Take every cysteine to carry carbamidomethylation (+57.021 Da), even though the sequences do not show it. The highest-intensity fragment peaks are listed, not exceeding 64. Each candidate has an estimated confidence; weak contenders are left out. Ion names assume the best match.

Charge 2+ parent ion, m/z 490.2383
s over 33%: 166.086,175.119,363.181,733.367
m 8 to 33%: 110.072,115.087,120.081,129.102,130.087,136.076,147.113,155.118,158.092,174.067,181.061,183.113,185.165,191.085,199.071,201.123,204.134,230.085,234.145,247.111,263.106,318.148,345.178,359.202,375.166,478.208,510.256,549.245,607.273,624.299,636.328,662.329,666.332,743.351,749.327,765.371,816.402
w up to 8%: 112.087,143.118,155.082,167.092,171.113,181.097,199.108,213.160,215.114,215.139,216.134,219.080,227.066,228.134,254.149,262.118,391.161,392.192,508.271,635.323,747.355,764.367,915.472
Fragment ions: 112.087 -> R-NH3 immonium | 158.092 -> y(1)-NH3 | 175.119 -> y(1) | 183.113 -> b(2)-CH4SO | 215.114 -> y(2)-NH3 | 247.111 -> b(2) | 254.149 -> b(3)-CH4SO | 318.148 -> b(3) | 363.181 -> y(3) | 478.208 -> y(4) | 549.245 -> y(5) | 662.329 -> y(6) | 733.367 -> y(7) | 816.402 -> y(8)-CH4SO
Best hit: VM[Oxidation]ALADMGR [99%]
Error: -0.6 ppm
Intensity explained: 34%
Organism: Spodoptera frugiperda
Neutral mass: 978.462 Da
Order not shown by the fragments: V1-M2, M7-G8

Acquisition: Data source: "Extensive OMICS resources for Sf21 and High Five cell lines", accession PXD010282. Species in the dataset: Spodoptera frugiperda and Trichoplusia ni. Conditions of this sample: strain: Sf21; material: cells; extract: tryptic peptides, high pH reversed-phase prefractionated; method: MaxQuant Andromeda peak list, HCD FTMS. Protein cleavage by trypsin. Fragment peaks have been charge-reduced to 1+ wherever their charge could be determined.